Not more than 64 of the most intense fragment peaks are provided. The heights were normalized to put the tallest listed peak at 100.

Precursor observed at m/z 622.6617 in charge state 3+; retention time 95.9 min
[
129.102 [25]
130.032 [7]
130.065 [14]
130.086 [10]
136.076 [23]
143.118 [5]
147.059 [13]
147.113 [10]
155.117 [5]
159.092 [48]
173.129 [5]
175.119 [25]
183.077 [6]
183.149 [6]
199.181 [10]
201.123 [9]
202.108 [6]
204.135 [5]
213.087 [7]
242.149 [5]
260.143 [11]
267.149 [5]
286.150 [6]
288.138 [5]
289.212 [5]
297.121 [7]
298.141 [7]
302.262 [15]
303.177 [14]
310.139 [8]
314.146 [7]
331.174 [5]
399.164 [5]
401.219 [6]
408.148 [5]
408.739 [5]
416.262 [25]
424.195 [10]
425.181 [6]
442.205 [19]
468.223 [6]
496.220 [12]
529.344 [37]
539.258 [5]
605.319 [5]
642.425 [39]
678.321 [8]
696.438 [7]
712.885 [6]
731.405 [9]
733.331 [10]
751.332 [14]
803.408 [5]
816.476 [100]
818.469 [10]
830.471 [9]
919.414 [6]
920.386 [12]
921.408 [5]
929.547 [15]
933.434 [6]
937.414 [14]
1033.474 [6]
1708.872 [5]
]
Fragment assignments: 175.119 y1 +R, 303.177 y2 +Q, 416.262 y3 +L, 529.344 y4 +L, 642.425 y5 +L, 816.476 y6 +C(+71.04), 408.739 y6^2, 929.547 y7 +I, 712.885 y11^2, 314.146 b3 +QAN, 442.205 b4 +Q, 539.258 b5 +P, 751.332 b7 +PD, 937.414 b8 +W, 183.077 b2-17, 297.121 b3-17, 424.195 b4-18, 425.181 b4-17, 733.331 b7-18, 919.414 b8-18, 920.386 b8-17, 1033.474 b9-17, 286.150 a3, 213.087 internal PD, 242.149 internal LQ, 260.143 internal IC(+71.04)-28, 288.138 internal IC(+71.04), 310.139 internal PPD, 399.164 internal PDW, 401.219 internal IC(+71.04)L, 496.220 internal PPDW, 159.092 imm(W)
Possible identities:
#1 QANQPPDWIC(+71.04)LLLQR - strong
Modified residues: propionamide on C10 | Theoretical neutral mass: 1864.9618 Da | Matched intensity: 65% | Bond coverage: 11 of 14 | Source protein: Uncharacterized protein (Esi_0161_0022, D7FLT4) | Location: 64-78 | Organism: Ectocarpus siliculosus | Measured neutral mass: 1864.963 Da | Residues the ladder does not order: Q1-N3, P6-D7

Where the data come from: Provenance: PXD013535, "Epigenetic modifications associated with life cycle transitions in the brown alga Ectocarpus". Sample: Ectocarpus siliculosus. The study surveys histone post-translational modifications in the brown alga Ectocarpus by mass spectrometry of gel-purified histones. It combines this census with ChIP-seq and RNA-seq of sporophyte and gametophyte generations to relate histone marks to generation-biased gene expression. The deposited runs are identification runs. Recorded for this sample: strain: Ec32; material: histones from isolated nuclei; extract: acid-extracted histones, SDS-PAGE gel band, protease digest. Enzyme: trypsin. Fragment spectra were generated by HCD and measured on Q Exactive HF-X.